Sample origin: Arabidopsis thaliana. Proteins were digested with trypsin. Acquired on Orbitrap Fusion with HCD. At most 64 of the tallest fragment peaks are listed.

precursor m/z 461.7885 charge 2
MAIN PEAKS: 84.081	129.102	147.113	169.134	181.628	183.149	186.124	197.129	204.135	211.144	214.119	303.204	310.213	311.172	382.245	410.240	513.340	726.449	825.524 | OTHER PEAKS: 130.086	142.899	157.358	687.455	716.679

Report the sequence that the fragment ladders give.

A precursor at m/z 461.7885 with charge 2+ means a neutral mass of 921.562 Da.

y ions, from the C-terminus, starting at water plus a proton (19.018):
y1 147.113: +128.095 = K
y2 204.135: +57.022 = G
y3 303.204: +99.069 = V
y5 513.340: +210.136 = a gap that fits L/I + P (order open)
y7 726.449: +213.109 = a gap that fits G + R, or N + V (order open)
y8 825.524: +99.075 = V
Beyond the last y ion, up to the whole peptide (MH+): 97.05 = P

b ions: N-terminus first, starting mass one proton (1.007):
b2 197.129: +196.122 = a gap that fits P + V (order open)
b3 311.172: +114.043 = N
b4 410.240: +99.068 = V

Partial sequence: PVNV[gap 210.136]VGK.

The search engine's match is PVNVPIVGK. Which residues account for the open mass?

210.136 Da is PI, whose residues add up to 210.137.
Peptide mass: 921.565 Da (calculated).

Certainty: 99%
Peak assignments: 147.113 is y1 | 204.135 is y2 | 303.204 is y3 | 513.340 is y5 | 726.449 is y7 | 825.524 is y8 | 197.129 is b2 | 311.172 is b3 | 410.240 is b4 | 129.102 is y1-H2O | 130.086 is y1-NH3 | 186.124 is y2-H2O | 169.134 is a2 | 382.245 is a4 | 183.149 is int(PI-CO) | 211.144 is int(PI) | 214.119 is int(VN) | 310.213 is int(VPI) | 84.081 is imm(K-NH3)